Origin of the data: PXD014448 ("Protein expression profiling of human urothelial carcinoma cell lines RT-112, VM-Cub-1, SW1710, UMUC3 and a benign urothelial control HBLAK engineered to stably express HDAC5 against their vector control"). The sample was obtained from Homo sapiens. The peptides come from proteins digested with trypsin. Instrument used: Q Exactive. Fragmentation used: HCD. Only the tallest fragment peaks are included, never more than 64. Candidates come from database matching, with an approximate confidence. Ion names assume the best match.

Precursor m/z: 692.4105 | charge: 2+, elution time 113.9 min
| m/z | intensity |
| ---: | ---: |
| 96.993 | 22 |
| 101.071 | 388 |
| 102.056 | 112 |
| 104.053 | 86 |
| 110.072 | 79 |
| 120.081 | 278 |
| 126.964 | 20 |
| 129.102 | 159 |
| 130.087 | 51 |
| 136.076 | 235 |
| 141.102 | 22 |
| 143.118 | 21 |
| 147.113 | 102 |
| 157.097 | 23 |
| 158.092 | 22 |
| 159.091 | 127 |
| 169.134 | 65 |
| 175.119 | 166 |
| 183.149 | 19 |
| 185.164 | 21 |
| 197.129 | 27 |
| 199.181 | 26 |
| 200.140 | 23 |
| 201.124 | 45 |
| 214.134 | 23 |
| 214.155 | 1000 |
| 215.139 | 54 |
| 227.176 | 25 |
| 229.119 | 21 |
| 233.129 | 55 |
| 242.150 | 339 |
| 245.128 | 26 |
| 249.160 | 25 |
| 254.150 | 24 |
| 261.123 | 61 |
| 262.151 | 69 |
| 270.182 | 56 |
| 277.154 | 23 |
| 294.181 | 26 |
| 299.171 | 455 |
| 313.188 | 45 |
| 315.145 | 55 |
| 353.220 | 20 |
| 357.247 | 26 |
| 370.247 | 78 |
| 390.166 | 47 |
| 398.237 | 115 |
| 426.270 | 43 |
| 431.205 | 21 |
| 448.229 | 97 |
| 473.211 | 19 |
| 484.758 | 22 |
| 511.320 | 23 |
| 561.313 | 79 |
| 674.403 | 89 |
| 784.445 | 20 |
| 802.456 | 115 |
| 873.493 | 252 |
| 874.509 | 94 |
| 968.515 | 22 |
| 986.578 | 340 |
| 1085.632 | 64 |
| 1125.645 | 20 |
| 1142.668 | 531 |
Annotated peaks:
175.119,y1 +R
262.151,y2 +S
448.229,y3 +W
561.313,y4 +I
674.403,y5 +L
802.456,y6 +Q
873.493,y7 +A
986.578,y8 +L
1142.668,y10 +GV
242.150,b2 +[Carbamidomethyl]-AL
299.171,b3 +G
398.237,b4 +V
511.320,b5 +L
158.092,y1-NH3
245.128,y2-NH3
431.205,y3-NH3
784.445,y6-H2O
1125.645,y10-NH3
101.071,a1
214.155,a2
370.247,a4
129.102,internal-GV-CO
157.097,internal-GV
199.181,internal-LI-CO
227.176,internal-LI
270.182,internal-LGV
313.188,internal-LAQ
426.270,internal-LAQL
159.091,imm(W)
Putative peptide: [Carbamidomethyl]-ALGVLAQLIWSR
Confidence in the match: more likely than not, 65%
Next best: something else (less likely, 35%)